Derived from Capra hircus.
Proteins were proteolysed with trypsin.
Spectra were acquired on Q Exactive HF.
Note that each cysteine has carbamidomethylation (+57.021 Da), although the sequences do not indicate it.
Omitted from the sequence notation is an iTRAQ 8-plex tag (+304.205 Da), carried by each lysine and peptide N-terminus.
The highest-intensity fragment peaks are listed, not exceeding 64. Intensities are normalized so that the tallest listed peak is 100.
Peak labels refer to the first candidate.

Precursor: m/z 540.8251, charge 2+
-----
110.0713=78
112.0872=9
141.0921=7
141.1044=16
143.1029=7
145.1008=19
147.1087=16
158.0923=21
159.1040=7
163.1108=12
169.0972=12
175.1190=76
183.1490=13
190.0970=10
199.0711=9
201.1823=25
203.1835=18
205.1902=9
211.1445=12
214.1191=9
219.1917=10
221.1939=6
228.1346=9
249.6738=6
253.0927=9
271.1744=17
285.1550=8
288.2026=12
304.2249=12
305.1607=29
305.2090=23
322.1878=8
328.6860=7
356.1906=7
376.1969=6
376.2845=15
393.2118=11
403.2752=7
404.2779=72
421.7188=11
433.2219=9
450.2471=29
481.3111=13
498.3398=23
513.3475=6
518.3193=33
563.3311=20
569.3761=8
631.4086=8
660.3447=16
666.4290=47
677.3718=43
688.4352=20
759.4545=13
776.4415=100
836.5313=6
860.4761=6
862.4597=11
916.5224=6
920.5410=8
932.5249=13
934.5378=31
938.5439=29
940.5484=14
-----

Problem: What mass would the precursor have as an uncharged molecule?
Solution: 1079.636 Da, found by subtracting 1.00728 from the m/z and multiplying the difference by 2.

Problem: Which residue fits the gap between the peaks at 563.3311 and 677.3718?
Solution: The interval measures 114.0407 and matches asparagine (N), residue mass 114.0429.

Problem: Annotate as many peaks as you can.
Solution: 175.1190 is y1+ | 322.1878 is y2+ | 450.2471 is y4+ | 563.3311 is y5+ | 677.3718 is y6+ | 404.2779 is b1+ | 518.3193 is b2+ | 631.4086 is b3+ | 688.4352 is b4+ | 158.0923 is y1-NH3+ | 305.1607 is y2-NH3+ | 376.1969 is y3-NH3+ | 433.2219 is y4-NH3+ | 660.3447 is y6-NH3+ | 376.2845 is a1+ | 285.1550 is internal NLG | 356.1906 is internal NLGA | 112.0872 is imm R-NH3

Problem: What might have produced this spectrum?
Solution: VNLGAFR
Estimated confidence: 0.99
Next best: none found